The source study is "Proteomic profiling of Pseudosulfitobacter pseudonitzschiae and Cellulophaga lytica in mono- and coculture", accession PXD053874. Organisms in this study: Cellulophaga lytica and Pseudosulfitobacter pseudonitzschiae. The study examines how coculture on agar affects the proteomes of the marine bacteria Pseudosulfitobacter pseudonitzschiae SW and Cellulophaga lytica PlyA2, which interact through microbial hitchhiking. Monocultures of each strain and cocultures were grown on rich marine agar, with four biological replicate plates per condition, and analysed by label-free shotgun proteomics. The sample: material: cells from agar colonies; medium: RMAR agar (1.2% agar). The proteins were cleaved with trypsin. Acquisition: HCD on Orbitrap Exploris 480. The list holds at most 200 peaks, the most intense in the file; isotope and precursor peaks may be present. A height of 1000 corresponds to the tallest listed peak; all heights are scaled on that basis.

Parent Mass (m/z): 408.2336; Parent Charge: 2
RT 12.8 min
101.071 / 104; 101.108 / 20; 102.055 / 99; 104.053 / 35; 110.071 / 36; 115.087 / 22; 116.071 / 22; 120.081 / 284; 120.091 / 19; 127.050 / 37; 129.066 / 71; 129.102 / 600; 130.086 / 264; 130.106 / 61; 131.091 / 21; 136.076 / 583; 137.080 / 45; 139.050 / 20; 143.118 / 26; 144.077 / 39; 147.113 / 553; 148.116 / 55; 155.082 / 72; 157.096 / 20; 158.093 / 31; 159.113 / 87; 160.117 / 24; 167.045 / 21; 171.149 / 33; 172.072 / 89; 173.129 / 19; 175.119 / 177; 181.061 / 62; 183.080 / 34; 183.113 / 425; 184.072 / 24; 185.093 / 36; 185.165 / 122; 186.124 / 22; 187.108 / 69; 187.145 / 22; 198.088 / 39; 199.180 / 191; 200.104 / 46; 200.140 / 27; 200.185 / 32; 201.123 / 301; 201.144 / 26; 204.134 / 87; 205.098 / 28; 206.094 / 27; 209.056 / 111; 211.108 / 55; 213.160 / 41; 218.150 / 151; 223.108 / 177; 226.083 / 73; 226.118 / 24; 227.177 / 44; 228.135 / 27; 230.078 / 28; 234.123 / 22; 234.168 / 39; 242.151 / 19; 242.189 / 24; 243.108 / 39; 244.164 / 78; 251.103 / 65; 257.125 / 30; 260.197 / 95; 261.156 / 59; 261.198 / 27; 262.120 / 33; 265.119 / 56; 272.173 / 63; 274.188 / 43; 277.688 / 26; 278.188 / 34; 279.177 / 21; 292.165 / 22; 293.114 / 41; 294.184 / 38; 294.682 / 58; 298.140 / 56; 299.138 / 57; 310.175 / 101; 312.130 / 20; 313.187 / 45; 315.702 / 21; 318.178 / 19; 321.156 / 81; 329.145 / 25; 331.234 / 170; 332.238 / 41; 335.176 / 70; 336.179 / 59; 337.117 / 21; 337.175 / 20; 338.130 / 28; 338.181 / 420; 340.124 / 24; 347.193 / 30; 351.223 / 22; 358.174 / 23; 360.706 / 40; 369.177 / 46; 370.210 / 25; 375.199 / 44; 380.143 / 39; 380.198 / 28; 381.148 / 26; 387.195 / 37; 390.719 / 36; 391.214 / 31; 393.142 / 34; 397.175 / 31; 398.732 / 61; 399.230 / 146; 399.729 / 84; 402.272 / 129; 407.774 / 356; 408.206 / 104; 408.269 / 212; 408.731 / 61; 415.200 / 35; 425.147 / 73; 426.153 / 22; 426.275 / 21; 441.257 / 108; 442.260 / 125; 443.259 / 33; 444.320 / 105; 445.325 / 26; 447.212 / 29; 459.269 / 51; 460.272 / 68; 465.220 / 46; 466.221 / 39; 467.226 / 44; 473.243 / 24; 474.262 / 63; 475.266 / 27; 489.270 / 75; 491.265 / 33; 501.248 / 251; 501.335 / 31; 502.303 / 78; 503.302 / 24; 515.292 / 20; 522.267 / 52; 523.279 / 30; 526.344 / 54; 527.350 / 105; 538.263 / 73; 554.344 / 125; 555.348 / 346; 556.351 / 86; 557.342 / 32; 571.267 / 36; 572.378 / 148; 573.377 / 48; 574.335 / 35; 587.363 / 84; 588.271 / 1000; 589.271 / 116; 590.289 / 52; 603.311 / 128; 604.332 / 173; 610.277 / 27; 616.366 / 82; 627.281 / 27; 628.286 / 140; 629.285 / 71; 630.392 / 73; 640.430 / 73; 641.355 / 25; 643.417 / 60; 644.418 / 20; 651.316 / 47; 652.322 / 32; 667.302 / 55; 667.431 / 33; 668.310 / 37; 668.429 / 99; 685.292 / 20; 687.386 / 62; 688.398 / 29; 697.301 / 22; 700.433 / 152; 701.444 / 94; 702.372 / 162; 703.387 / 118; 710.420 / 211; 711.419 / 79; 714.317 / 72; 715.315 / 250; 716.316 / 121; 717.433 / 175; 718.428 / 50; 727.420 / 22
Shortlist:
* QADVAALK (high, 90%)
Calculated monoisotopic mass: 814.4549 Da; Precursor mass error: -2.7 ppm; Backbone bonds with an ion: 6 of 7; Source protein: TonB-dependent receptor plug (Celly_1371, F0RHT4); Residues: 455-462; Species: Cellulophaga lytica; Observed mass: 814.453 Da
Peaks accounted for:
- y1-H2O, 129.10
- y1, 147.11
- y1-NH3, 130.09
- y3, 331.23
- p-H2O^2, 399.23
- y4, 402.27
- a1, 101.07
- y2, 260.20
- p-H2O^2 iso1, 399.73
- y6, 616.37
- b6-H2O, 538.26
- y1-H2O iso1, 130.11
- y1 iso1, 148.12
- b2, 200.10
- b5-H2O, 467.23
- y3 iso1, 332.24
- b2-NH3, 183.08
- y5, 501.34
- b4-NH3, 397.18
- y2-H2O, 242.19
- y1-NH3 iso1, 131.09
- Imm-K, 101.11
Likely co-fragmented peptide: NGAQILAK (2+), giving b2 172.07, y2 218.15, b3 243.11, y4 444.32, y5 572.38, y6 643.42, y7 700.43